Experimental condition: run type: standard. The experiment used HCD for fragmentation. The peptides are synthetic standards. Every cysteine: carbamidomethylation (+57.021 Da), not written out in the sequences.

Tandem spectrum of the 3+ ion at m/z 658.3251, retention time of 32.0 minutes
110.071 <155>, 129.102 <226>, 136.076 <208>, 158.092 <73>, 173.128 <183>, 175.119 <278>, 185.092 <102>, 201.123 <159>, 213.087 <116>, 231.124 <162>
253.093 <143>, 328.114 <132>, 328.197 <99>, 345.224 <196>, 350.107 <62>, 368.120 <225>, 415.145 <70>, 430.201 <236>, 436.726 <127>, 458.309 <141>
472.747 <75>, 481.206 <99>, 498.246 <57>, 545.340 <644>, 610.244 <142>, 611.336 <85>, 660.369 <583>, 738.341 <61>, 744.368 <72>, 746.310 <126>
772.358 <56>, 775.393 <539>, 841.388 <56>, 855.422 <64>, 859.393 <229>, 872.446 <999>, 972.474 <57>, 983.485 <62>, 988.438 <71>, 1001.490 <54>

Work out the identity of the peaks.
175.119  y1+ +R
345.224  y3+ +GL
458.309  y4+ +L
545.340  y5+ +S
660.369  y6+ +D
775.393  y7+ +D
872.446  y8+ +P
436.726  y8++
1001.490  y9+ +E
201.123  b2+ +LS
744.368  b6+
859.393  b7+ +D
430.201  b7++
972.474  b8+ +L
158.092  y1-NH3+
328.197  y3-NH3+
855.422  y8-NH3+
983.485  y9-H2O+
841.388  b7-H2O+
173.128  a2+
185.092  internal-PD-CO
213.087  internal-PD
253.093  internal-HD
328.114  internal-PDD
368.120  internal-HDD
415.145  internal-PDDS
481.206  internal-HDDL
110.071  imm. H
136.076  imm. Y

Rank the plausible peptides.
{"LSYKHDDLEPDDSLGLR": "secure, 99%"}